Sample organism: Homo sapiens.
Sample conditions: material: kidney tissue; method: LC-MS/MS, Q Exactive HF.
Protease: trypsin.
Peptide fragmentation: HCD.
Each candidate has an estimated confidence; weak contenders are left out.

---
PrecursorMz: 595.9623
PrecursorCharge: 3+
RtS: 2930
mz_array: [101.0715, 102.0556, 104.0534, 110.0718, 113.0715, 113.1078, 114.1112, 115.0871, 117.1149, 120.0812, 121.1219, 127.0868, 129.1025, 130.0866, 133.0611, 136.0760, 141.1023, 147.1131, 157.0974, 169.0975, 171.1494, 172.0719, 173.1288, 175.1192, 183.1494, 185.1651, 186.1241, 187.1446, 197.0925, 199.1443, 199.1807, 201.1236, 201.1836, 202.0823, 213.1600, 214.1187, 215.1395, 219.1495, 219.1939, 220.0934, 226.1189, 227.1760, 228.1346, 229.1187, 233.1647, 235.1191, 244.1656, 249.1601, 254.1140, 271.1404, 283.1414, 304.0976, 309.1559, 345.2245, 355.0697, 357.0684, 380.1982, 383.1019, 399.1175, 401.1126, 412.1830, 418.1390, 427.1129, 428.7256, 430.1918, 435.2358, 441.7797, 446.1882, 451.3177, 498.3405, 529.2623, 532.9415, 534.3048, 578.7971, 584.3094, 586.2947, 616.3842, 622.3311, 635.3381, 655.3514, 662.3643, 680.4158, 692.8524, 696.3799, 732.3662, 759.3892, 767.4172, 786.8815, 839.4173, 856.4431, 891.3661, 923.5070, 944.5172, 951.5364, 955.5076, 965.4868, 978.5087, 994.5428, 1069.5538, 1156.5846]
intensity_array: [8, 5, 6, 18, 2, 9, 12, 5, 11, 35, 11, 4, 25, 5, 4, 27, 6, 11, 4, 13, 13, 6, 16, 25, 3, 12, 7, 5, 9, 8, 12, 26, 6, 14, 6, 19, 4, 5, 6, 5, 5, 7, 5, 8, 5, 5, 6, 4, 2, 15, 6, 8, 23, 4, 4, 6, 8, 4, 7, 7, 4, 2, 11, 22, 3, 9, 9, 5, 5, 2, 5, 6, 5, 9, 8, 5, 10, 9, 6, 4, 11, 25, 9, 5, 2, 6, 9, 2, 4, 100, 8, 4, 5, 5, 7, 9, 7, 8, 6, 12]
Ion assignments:
856.4431 → y7
136.0760 → imm Y
175.1192 → y1
428.7256 → y7^2
214.1187 → b2
110.0718 → imm H
271.1404 → b3
1156.5846 → y10
692.8524 → y12^2
197.0925 → b2-17
578.7971 → y10^2
622.3311 → y5
304.0976 → int. GMD
380.1982 → y6^2
955.5076 → y8
186.1241 → a2
635.3381 → y11^2
1069.5538 → y9
759.3892 → y6
104.0534 → imm M
345.2245 → y3
839.4173 → y7-17
430.1918 → int. DISN
786.8815 → y14^2
418.1390 → int. NGMD
254.1140 → b3-17
Best candidate: VNGMDISNVPHNYAVR
Confidence: 0.99
Modifications: none
Calculated mass: 1784.8628 Da
Matched intensity: 36%
Bond coverage: 12 of 15
From protein: E3 ubiquitin-protein ligase LNX (LNX1, Q8TBB1)
Species: Homo sapiens
Measured neutral mass: 1784.865 Da